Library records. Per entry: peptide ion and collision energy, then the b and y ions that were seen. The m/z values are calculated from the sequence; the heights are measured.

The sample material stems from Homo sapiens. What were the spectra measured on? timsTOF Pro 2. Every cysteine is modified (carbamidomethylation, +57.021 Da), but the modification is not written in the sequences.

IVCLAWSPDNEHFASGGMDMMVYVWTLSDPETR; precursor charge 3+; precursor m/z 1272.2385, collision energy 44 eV
276.167 59 y2+
373.190 100 b3+
486.274 16 b4+
502.262 94 y4+
557.312 59 b5+
617.289 77 y5+
704.321 14 y6+
743.391 83 b6+
817.405 16 y7+
820.880 83 b14++
830.423 49 b7+
918.453 14 y8+
1087.981 91 y19++
1104.532 88 y9+
1175.492 41 b21++
1203.600 80 y10+
1225.026 84 b22++
1306.557 80 b23++
1356.092 57 b24++
1366.664 54 y11+
1449.131 67 b25++
1465.732 33 y12+
1493.146 17 y26++
1499.655 68 b26++
1536.662 20 y27++
1556.197 19 b27++
1665.220 43 y29++

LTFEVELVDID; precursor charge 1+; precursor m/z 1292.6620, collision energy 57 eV
461.224 21 y4+
491.250 21 b4+
574.308 10 y5+
590.318 52 b5+
703.351 32 y6+
719.361 100 b6+
802.419 19 y7+
832.445 59 b7+
931.513 65 b8+
1046.540 21 b9+
1078.530 17 y9+
1159.625 20 b10+

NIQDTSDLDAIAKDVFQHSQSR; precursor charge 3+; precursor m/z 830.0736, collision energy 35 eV
228.134 12 b2+
356.193 82 b3+
471.220 23 b4+
477.242 76 y4+
552.265 70 y9++
614.300 12 y5+
651.831 68 y11++
659.299 54 b6+
742.359 23 y6+
743.892 26 y13++
801.405 65 y14++
857.947 57 y15++
889.427 11 y7+
915.461 60 y16++
958.977 23 y17++
988.496 31 y8+
1002.437 11 b9+
1009.500 100 y18++
1067.014 71 y19++
1103.523 16 y9+
1114.035 58 b20++
1131.043 80 y20++
1302.655 13 y11+
1486.776 75 y13+

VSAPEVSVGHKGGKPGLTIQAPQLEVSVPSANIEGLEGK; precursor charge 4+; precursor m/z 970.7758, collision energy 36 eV
333.177 19 y3+
355.198 25 b4+
503.282 16 y5+
557.791 100 y11++
607.325 24 y12++
632.325 28 y6+
650.841 24 y13++
859.452 22 y8+
930.489 19 y9+
933.994 40 y18++
972.039 13 b20++
1007.558 15 b21++
1017.521 6 y10+
1114.574 62 y11+
1120.113 25 b23++
1176.655 12 b24++
1213.642 24 y12+
1241.177 5 b25++
1290.711 16 b26++
1300.674 6 y13+
1334.227 21 b27++
1383.761 12 b28++
1399.743 6 y14+
1528.785 6 y15+

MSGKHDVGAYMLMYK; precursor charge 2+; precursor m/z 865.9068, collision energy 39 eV
276.101 25 b3+
310.176 100 y2+
404.196 58 b4+
441.217 41 y3+
541.255 24 b5+
554.301 24 y4+
656.282 26 b6+
685.341 42 y5+
755.350 54 b7+
848.404 22 y6+
883.409 49 b9+
919.442 34 y7+
976.463 23 y8+
1046.472 10 b10+
1075.531 45 y9+
1177.513 26 b11+
1190.558 13 y10+
1290.597 34 b12+
1327.617 42 y11+
1421.637 26 b13+

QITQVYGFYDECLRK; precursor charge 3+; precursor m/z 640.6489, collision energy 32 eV
353.189 73 y5++
416.298 79 y3+
492.234 40 y7++
565.769 11 y8++
576.329 75 y4+
594.279 52 y9++
675.811 100 y10++
705.371 38 y5+
820.398 54 y6+
983.461 80 y7+
1130.530 24 y8+
1187.551 28 y9+
1350.615 44 y10+
1449.683 24 y11+

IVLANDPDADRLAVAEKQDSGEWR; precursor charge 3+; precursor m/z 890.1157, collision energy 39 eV
326.244 83 b3+
361.198 69 y2+
397.281 13 b4+
490.241 21 y3+
503.241 70 y8++
511.324 23 b5+
567.762 46 y9++
590.801 50 b11++
603.281 100 y10++
626.351 32 b6+
634.294 67 y5+
647.344 41 b12++
652.815 10 y11++
682.862 50 b13++
688.334 35 y12++
723.404 11 b7+
744.876 11 y13++
749.321 10 y6+
822.926 44 y14++
838.430 20 b8+
877.380 45 y7+
880.440 49 y15++
896.484 14 b17++
915.958 34 y16++
960.513 21 b18++
1005.475 9 y8+
1018.026 43 b19++
1021.998 92 y18++
1079.512 41 y19++
1134.517 24 y9+
1136.533 39 y20++
1154.574 24 b22++
1172.052 85 y21++
1180.596 9 b11+
1205.555 24 y10+
1228.594 93 y22++
1278.128 33 y23++
1534.822 24 b15+
1644.845 20 y14+

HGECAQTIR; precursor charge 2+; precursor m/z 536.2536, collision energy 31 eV
195.088 62 b2+
288.203 28 y2+
324.130 23 b3+
389.251 90 y3+
555.198 22 b5+
588.346 44 y5+
748.377 30 y6+
784.304 32 b7+
877.420 38 y7+
934.441 100 y8+

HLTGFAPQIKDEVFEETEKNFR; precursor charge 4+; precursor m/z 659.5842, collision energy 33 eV
322.187 69 y2+
352.198 55 b3+
409.219 100 b4+
426.722 57 b8++
436.230 63 y3+
462.233 29 y7++
526.754 64 y8++
547.311 76 b10++
556.288 78 b5+
564.325 52 y4+
600.288 17 y9++
604.825 29 b11++
627.325 87 b6+
649.822 27 y10++
669.346 62 b12++
693.368 12 y5+
718.880 12 b13++
724.378 13 b7+
771.857 80 y12++
794.416 13 y6+
835.905 55 y13++
852.436 37 b8+
892.447 66 y14++
921.457 13 b16++
923.458 12 y7+
965.520 29 b9+
1005.002 65 y16++
1040.521 52 y17++
1052.501 63 y8+
1199.569 16 y9+
1298.638 26 y10+
1427.680 12 y11+
1542.707 31 y12+
1670.802 28 y13+

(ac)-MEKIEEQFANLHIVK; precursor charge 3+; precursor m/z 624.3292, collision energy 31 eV
431.196 94 b3+
465.715 11 b7++
471.282 52 y8++
496.324 100 y4+
544.280 48 b4+
609.408 21 y5+
664.354 21 y11++
673.323 54 b5+
723.451 35 y6+
756.861 10 b12++
794.488 44 y7+
802.365 40 b6+
849.465 47 y14++
930.424 51 b7+
941.557 36 y8+
1069.615 25 y9+
1077.492 46 b8+

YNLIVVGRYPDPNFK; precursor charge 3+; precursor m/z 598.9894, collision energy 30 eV
278.114 47 b2+
294.181 52 y2+
391.198 55 b3+
408.224 53 y3+
505.277 100 y4+
588.332 51 b10++
596.809 98 y10++
646.343 57 y11++
702.885 67 y12++
759.427 61 y13++
880.420 12 y7+
1192.611 29 y10+

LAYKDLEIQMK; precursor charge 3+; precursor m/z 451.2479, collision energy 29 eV
278.153 45 y2+
406.212 43 y3+
502.776 100 y8++
519.296 68 y4+
591.314 85 b5+
648.339 47 y5+
761.423 19 y6+
876.450 23 y7+
1004.544 43 y8+